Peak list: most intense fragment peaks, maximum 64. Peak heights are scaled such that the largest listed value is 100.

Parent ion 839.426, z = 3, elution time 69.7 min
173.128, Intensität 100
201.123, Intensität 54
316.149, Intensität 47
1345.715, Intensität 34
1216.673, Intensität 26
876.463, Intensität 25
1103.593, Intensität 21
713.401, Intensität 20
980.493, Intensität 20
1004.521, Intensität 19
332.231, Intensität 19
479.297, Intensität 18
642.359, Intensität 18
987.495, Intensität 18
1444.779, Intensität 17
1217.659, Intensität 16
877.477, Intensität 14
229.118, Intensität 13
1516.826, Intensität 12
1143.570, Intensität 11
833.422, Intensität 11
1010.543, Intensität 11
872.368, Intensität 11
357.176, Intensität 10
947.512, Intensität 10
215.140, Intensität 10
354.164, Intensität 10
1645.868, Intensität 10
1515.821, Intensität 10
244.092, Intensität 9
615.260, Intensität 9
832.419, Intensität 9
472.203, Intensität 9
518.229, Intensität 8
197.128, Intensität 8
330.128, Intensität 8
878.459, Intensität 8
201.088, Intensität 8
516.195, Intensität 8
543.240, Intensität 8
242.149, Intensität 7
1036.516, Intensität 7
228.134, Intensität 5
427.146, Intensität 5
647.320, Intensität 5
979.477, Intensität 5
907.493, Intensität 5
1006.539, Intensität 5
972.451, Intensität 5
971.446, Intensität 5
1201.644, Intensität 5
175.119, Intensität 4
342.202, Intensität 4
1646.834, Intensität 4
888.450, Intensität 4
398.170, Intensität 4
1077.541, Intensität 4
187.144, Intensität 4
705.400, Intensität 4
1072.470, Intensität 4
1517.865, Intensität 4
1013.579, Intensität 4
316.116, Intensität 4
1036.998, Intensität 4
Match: TVDLQDAEEAVELVQYAYFK[+57.0215]K
Match confidence: 0.70
Also possible: other - 0.30
Marked peaks:
173.128, Intensität 100 = a2
201.123, Intensität 54 = b2
316.149, Intensität 47 = b3
1345.715, Intensität 34 = y10
1216.673, Intensität 26 = y9
876.463, Intensität 25 = y6
1103.593, Intensität 21 = y8
713.401, Intensität 20 = y5
980.493, Intensität 20 = y16^2
1004.521, Intensität 19 = y7
332.231, Intensität 19 = y2
479.297, Intensität 18 = y3
642.359, Intensität 18 = y4
987.495, Intensität 18 = y7-NH3
1444.779, Intensität 17 = y11
1217.659, Intensität 16 = ?
877.477, Intensität 14 = ?
229.118, Intensität 13 = int. DL
1516.826, Intensität 12 = y12 iso1
1143.570, Intensität 11 = ?
833.422, Intensität 11 = precursor-H2O^3
1010.543, Intensität 11 = ?
872.368, Intensität 11 = ?
357.176, Intensität 10 = int. DLQ
947.512, Intensität 10 = ?
215.140, Intensität 10 = ?
354.164, Intensität 10 = ?
1645.868, Intensität 10 = ?
1515.821, Intensität 10 = y12
244.092, Intensität 9 = int. QD
615.260, Intensität 9 = ?
832.419, Intensität 9 = ?
472.203, Intensität 9 = int. DLQD
518.229, Intensität 8 = ?
197.128, Intensität 8 = ?
330.128, Intensität 8 = int. AEE
878.459, Intensität 8 = y14-H2O^2
201.088, Intensität 8 = int. AE
516.195, Intensität 8 = ?
543.240, Intensität 8 = ?
242.149, Intensität 7 = int. LQ
1036.516, Intensität 7 = ?
228.134, Intensität 5 = int. VQ
427.146, Intensität 5 = ?
647.320, Intensität 5 = ?
979.477, Intensität 5 = ?
907.493, Intensität 5 = ?
1006.539, Intensität 5 = ?
972.451, Intensität 5 = ?
971.446, Intensität 5 = ?
1201.644, Intensität 5 = ?
175.119, Intensität 4 = ?
342.202, Intensität 4 = int. VEL
1646.834, Intensität 4 = ?
888.450, Intensität 4 = ?
398.170, Intensität 4 = int. YAY
1077.541, Intensität 4 = ?
187.144, Intensität 4 = ?
705.400, Intensität 4 = ?
1072.470, Intensität 4 = b10
1517.865, Intensität 4 = ?
1013.579, Intensität 4 = ?
316.116, Intensität 4 = int. DAE
1036.998, Intensität 4 = ?

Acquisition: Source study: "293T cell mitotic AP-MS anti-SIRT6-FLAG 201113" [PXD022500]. Sample source (organism): Homo sapiens. Sample details: strain: HEK293T; material: cells; treatment: paclitaxel (mitotic arrest); time: mitosis; medium: DMEM with 10% fetal bovine serum; extract: anti-FLAG immunoprecipitation, in-gel digest. The protease used was trypsin. The mass spectrometer used was Q Exactive HF, with HCD as the fragmentation method.